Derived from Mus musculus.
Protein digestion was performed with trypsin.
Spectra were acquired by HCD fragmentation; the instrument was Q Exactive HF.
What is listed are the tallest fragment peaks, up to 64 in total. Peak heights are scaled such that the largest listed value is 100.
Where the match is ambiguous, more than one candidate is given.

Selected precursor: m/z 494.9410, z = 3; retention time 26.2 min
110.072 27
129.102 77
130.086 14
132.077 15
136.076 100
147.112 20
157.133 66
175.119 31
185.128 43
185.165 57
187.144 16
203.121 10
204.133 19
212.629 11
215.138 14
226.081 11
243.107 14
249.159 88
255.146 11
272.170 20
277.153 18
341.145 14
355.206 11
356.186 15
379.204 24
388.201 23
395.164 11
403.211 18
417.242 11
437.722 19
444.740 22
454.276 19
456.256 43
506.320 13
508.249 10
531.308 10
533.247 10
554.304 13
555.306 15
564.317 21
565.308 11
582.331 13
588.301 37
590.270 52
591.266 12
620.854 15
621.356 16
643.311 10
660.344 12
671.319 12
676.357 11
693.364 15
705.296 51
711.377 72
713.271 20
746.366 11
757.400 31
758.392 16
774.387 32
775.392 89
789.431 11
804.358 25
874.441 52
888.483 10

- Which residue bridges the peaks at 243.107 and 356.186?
  Between the peaks lies a gap of 113.079, matching leucine or isoleucine (L/I), for which the residue mass is 113.084.

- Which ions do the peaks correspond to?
  175.119 -> y1 +R; 272.170 -> y2 +P; 403.211 -> y3 +M; 531.308 -> y4 +K; 660.344 -> y5 +E; 757.400 -> y6 +P; 379.204 -> y6++; 564.317 -> y9++ +KEL; 620.854 -> y10++ +L; 243.107 -> b2 +NQ; 356.186 -> b3 +L; 255.146 -> y2-NH3; 643.311 -> y5-NH3; 555.306 -> y9-H2O++; 226.081 -> b2-NH3; 621.356 -> y10++ 13C

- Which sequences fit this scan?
  NQLKELPEKMPR
Conf.: almost certain
Probable co-eluting peptide: LYEQHLGK/2 at m/z 494.27, with 147.112 -> y1; 204.133 -> y2; 277.153 -> b2; 454.276 -> y4; 582.331 -> y5; 711.377 -> y6; 874.441 -> y7